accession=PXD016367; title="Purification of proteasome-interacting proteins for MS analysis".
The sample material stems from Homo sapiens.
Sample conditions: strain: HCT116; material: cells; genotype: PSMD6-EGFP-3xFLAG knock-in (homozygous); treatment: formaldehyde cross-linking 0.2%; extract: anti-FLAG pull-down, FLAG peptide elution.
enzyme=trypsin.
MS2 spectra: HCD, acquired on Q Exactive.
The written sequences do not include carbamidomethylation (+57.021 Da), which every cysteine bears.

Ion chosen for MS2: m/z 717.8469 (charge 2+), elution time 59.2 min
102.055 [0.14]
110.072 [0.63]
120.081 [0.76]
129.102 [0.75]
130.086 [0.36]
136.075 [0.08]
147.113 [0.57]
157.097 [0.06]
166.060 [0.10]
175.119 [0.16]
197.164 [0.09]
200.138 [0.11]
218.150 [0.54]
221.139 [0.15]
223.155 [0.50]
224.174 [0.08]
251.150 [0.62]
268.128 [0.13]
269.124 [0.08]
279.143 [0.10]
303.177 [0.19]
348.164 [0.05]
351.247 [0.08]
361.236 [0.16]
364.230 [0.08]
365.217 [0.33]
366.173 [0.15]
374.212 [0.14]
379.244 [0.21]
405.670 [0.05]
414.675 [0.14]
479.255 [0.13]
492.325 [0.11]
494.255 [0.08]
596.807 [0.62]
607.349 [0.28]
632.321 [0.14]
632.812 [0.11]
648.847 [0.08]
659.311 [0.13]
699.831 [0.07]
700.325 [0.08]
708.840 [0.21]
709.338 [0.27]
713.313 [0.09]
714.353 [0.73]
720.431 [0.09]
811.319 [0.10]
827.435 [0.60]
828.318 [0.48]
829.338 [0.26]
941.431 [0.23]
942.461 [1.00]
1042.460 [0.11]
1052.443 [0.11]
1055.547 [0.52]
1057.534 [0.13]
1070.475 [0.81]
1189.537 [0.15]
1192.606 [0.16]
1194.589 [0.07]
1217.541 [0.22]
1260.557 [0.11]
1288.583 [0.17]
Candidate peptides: unidentified